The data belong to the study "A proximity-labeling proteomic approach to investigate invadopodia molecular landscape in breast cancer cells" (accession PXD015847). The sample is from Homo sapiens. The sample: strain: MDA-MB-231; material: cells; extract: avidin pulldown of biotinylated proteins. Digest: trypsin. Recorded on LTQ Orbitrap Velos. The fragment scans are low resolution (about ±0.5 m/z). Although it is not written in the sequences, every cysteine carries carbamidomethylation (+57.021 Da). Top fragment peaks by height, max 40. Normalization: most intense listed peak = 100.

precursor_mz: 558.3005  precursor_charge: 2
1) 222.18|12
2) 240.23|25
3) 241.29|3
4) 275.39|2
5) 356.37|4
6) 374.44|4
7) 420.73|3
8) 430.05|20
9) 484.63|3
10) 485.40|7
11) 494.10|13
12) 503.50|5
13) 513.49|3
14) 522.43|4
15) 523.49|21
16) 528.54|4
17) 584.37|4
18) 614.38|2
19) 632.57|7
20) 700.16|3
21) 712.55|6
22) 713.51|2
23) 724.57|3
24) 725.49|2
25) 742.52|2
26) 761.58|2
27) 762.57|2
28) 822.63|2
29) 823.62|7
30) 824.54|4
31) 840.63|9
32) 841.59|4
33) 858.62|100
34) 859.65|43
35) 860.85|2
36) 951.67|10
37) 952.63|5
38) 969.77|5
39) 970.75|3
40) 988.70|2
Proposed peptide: EKPEEEVKK
Posterior probability: 99%
Other possibilities: none
Mods: none
Elemental formula: C48H82N12O18
Theoretical neutral mass: 1114.5870 Da
Intensity explained: 70%
Cleavages seen: 7 of 8
Precursor neutral mass: 1114.586 Da
Order taken from the database: none
Fragment annotation:
858.62 y_7
859.65 y_7 isotope
240.23 b_2-H2O
430.05 y_7^2
494.10 y_8^2
951.67 b_8-H2O
840.63 y_7-H2O
823.62 b_7-H2O
632.57 y_5
503.50 y_4
356.37 y_3-H2O
374.44 y_3
724.57 b_6-H2O
761.58 y_6
742.52 b_6
275.39 y_2